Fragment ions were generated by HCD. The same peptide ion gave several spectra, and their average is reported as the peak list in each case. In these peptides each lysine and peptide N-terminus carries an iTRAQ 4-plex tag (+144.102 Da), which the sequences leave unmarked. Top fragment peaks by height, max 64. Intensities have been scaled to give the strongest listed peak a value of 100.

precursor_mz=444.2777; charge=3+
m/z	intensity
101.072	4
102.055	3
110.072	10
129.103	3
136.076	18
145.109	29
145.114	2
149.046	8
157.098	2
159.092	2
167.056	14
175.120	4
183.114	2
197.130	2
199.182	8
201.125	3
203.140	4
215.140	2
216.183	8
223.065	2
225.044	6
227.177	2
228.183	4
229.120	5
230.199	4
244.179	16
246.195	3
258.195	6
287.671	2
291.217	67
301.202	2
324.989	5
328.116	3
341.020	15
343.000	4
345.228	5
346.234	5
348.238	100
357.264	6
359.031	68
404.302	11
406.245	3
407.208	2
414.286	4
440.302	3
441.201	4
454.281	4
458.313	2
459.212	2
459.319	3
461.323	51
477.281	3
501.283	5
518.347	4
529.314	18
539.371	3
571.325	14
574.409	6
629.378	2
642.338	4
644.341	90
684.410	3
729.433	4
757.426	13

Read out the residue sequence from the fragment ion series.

The precursor at m/z 444.2777, charge 3+, has a neutral mass of 1329.811 Da.

The y ions, taken from the C-terminus, build up from water plus a proton (19.018):
y1 291.217: +272.199 = K(+144.10)
y2 348.238: +57.021 = G
y3 461.323: +113.085 = L/I
y4 574.409: +113.086 = L/I
Remainder from the last y ion to MH+: 756.41 = an unread stretch

Stepping through the b ions from the N-terminus, beginning from a proton (1.007):
b1 244.179: +243.172 = V with the terminal +144.10
b2 357.264: +113.085 = L/I
b3 414.286: +57.022 = G
b4 529.314: +115.028 = D
b5 644.341: +115.027 = D
b6 757.426: +113.085 = L/I

Match = VLGDDIIIGK, mass (calc.) = 1329.811 Da. Note that the steps do not separate L from I.

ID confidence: 0.99
Peaks accounted for:
m/z 145.109: tag ion
m/z 199.182: II-CO internal
m/z 201.125: DI-CO internal
m/z 216.183: a1
m/z 227.177: II internal
m/z 229.120: DI internal
m/z 244.179: b1
m/z 291.217: y1
m/z 348.238: y2
m/z 357.264: b2
m/z 414.286: b3
m/z 461.323: y3
m/z 529.314: b4
m/z 574.409: y4
m/z 644.341: b5
m/z 729.433: a6
m/z 757.426: b6